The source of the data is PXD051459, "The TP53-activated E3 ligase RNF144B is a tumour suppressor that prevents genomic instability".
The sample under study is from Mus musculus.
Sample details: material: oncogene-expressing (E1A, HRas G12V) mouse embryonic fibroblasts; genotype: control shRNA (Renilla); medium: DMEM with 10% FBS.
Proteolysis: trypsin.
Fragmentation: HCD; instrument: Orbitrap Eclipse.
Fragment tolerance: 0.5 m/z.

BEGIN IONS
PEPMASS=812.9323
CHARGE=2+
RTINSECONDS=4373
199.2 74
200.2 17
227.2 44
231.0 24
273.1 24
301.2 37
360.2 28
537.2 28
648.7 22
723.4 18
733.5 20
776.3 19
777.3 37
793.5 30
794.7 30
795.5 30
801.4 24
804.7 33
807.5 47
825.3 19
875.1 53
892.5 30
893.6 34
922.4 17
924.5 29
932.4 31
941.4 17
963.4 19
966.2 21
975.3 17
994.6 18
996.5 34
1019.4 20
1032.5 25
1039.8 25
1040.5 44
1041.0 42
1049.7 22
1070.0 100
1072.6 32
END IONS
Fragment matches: 537.2 y4 | 793.5 y6 +QQ | 892.5 y7 +V | 227.2 b2 +II | 733.5 b6 | 776.3 y6-NH3 | 199.2 a2
Plausible peptides:
* IITEEFVQQNYLK (prob. 0.90)
Molecular formula: C75H117N17O23
Calculated mass: 1623.8508 Da
Explained intensity: 20%
Bond coverage: 4 of 12
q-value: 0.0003
From protein: Necdin (Ndn, P25233)
Organism: Mus musculus
Residues whose order the peaks leave open: T3-F6, N10-K13